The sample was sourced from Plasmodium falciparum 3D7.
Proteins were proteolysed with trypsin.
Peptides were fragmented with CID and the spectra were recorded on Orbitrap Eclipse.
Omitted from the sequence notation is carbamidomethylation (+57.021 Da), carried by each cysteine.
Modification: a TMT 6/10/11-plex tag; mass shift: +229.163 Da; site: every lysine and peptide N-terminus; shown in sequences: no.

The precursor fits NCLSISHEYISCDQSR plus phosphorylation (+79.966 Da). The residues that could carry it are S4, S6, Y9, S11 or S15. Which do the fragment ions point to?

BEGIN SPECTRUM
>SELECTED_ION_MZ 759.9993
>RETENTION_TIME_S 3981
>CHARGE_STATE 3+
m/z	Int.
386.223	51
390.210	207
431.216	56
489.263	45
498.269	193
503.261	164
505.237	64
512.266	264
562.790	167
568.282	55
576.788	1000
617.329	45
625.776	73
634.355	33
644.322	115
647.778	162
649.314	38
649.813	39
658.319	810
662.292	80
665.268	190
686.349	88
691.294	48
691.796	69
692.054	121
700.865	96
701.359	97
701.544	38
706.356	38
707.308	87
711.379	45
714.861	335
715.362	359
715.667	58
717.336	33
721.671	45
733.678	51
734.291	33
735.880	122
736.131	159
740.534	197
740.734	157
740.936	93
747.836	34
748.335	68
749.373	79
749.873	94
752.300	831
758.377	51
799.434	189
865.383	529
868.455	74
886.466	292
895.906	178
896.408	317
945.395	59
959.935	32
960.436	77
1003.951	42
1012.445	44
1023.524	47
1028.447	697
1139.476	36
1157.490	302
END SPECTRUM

y_11²⁺ at 691.294 and y_12²⁺ at 747.836 can be matched with the modification on S4, but not with it on S6. The ion evidence from y_10²⁺ at 647.778, y_8 at 1028.447 and y_9 at 1157.490 matches a modified S4 and not a modification on Y9. What is seen for y_6 at 752.300, y_7 at 865.383 and y_8 at 1028.447 fits S4 and does not fit S11. The modification is on S4: NCLS(+79.97)ISHEYISCDQSR.

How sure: confident, 99%
Peak identities: y_3 (390.21); y_4 (505.24); b_7-H3PO4²⁺ (512.27); b_8-H3PO4²⁺ (576.79); b_3 (617.33); b_8²⁺ (625.78); y_10²⁺ (647.78); b_9-H3PO4²⁺ (658.32); y_5 (665.27); b_4-H3PO4 (686.35); y_11²⁺ (691.29); y_11²⁺+i (691.80); b_9²⁺ (707.31); b_10-H3PO4²⁺ (714.86); b_10-H3PO4²⁺+i (715.36); y_6-H2O (734.29); y_12²⁺ (747.84); y_6 (752.30); b_11-H3PO4²⁺ (758.38); b_5-H3PO4 (799.43); y_7 (865.38); b_6-H3PO4 (886.47); b_13-H3PO4²⁺ (895.91); b_13-H3PO4²⁺+i (896.41); b_14-H3PO4²⁺ (959.94); b_7-H3PO4 (1023.52); y_8 (1028.45); y_9-H2O (1139.48); y_9 (1157.49)